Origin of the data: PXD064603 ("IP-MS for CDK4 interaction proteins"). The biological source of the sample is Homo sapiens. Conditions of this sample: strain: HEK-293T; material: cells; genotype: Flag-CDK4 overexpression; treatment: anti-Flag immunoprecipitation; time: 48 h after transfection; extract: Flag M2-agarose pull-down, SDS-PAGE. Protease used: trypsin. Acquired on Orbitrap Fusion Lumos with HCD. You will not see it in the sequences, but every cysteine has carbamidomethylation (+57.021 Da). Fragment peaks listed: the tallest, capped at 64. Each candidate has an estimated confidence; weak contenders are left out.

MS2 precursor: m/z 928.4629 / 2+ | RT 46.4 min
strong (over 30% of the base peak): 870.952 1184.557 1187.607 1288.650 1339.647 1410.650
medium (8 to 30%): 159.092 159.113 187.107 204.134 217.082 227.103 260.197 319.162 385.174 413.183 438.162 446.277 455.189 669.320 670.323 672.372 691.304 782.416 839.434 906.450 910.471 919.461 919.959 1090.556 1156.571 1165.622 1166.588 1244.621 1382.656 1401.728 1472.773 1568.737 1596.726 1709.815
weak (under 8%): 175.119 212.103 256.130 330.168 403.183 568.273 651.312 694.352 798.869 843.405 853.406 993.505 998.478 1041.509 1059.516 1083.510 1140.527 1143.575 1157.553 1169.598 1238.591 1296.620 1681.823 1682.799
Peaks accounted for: no ion series assigned
Possible sequences: not identified